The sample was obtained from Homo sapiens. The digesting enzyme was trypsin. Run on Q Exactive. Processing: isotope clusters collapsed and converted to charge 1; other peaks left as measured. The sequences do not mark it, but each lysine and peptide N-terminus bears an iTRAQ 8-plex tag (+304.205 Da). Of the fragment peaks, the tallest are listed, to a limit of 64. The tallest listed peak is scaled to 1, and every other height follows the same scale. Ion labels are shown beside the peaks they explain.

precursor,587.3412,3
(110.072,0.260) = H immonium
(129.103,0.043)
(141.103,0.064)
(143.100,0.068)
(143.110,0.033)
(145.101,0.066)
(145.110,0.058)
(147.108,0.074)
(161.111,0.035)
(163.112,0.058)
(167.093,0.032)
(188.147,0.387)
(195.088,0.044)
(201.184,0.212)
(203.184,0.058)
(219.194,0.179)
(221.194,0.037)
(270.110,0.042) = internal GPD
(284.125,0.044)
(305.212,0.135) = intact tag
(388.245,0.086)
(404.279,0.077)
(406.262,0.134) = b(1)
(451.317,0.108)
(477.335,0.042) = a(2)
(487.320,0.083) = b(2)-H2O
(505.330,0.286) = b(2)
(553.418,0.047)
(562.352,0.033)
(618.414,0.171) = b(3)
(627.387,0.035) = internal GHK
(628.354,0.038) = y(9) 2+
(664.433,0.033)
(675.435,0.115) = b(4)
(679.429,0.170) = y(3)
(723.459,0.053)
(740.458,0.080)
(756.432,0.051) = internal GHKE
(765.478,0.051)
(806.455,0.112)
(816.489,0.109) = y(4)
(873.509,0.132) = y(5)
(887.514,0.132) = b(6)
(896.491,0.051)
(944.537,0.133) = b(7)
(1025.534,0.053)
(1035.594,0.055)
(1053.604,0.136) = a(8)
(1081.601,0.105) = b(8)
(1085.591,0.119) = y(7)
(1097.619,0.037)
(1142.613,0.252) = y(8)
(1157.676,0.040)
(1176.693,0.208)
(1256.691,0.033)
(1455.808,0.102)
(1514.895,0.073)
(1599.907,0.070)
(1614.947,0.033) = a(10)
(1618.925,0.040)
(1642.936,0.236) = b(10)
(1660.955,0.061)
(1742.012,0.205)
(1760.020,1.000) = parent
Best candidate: TVIGPDGHKEV - secure
PTMs: only the fixed ones; Monoisotopic mass: 1759.0090 Da; Backbone bonds with an ion: 8 of 10; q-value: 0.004; Organism: Homo sapiens; Measured neutral mass: 1759.002 Da; Cleavage: one end was not made by the enzyme; Order taken from the database: P5-D6, K9-E10